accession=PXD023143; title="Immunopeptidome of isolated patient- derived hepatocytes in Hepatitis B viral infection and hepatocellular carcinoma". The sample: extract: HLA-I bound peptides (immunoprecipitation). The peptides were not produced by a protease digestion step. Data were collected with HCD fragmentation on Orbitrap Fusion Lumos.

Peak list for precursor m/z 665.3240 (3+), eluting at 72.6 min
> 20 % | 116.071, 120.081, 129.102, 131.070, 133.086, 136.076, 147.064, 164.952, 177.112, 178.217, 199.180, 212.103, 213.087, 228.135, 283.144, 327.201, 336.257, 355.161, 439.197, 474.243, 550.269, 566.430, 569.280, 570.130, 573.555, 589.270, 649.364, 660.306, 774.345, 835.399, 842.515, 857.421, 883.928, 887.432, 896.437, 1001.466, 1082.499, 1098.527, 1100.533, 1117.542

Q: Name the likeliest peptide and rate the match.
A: FYQVLNMPNLNADQRNG 0.99

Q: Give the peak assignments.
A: 474.243: y4; 589.270: y5; 660.306: y6; 774.345: y7; 887.432: y8; 1001.466: y9; 1098.527: y10; 439.197: b3; 896.437: b7; 283.144: a2; 212.103: int(PN); 228.135: int(QV); 327.201: int(VLN); 120.081: imm F; 136.076: imm Y